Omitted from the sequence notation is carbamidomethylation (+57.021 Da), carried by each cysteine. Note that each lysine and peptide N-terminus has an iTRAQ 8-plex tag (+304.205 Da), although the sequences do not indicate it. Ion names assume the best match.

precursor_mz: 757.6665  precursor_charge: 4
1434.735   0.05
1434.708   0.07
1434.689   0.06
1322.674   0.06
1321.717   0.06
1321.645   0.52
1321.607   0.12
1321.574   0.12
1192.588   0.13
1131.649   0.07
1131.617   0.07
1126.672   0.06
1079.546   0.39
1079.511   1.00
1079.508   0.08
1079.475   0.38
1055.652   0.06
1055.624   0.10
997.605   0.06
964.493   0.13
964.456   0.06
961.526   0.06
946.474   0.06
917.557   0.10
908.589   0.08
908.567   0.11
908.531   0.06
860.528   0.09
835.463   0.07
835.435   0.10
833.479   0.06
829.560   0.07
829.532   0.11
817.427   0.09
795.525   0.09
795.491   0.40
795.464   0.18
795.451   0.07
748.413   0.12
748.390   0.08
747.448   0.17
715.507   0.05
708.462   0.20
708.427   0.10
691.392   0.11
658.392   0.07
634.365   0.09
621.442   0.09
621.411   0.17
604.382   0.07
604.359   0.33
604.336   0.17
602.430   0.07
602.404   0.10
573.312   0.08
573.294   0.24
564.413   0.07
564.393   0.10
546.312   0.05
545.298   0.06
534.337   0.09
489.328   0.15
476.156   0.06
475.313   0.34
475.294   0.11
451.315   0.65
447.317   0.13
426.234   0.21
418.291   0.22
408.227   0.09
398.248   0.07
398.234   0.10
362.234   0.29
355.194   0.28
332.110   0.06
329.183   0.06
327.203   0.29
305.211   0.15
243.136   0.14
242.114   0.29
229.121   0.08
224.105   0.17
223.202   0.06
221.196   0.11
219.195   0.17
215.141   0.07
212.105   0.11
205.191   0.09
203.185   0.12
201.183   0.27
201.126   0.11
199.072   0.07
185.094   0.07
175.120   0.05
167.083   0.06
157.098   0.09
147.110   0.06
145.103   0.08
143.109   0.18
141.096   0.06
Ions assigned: [(1079.511, "b8"), (451.315, "y1"), (1321.645, "b10"), (795.491, "y5"), (475.313, "b2"), (604.359, "b3"), (242.114, "int(PSG)"), (362.234, "b1"), (355.194, "int(LPSG)"), (426.234, "int(PSGLA)"), (708.462, "y4"), (305.211, "intact tag"), (964.493, "b7"), (1192.588, "b9"), (447.317, "a2"), (748.413, "b5"), (691.392, "b4"), (908.567, "y6"), (835.435, "b6"), (564.393, "y2"), (817.427, "b6-H2O"), (398.248, "y5 2+"), (1131.617, "y19-H2O 2+"), (1126.672, "y8"), (1055.652, "y7"), (329.183, "int(SGLA)"), (946.474, "b7-H2O"), (332.110, "int(SED)"), (1434.735, "b11")]
Suggested sequence: GIESGSEDLEILPSGLAFISSGLK
Match probability: 99%
Modified residues: only the fixed ones
Molecular formula: C121[13C]14H223N31[15N]2O44
Precursor mass error: -8.8 ppm
Bonds covered: 18 of 23
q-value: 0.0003
Protein: Paraoxonase (PON1, A0ABI7WBS0)
Residues: 47-70
Taxon: Felis catus
Observed mass: 3026.637 Da
Order not fixed by the main ion series: L12-L16, S21-G22

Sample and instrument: The analysed material came from Felis catus. Sample details: time: 7 days post-infection. Enzymatic digestion was performed using trypsin. Analysis was carried out on TripleTOF 5600.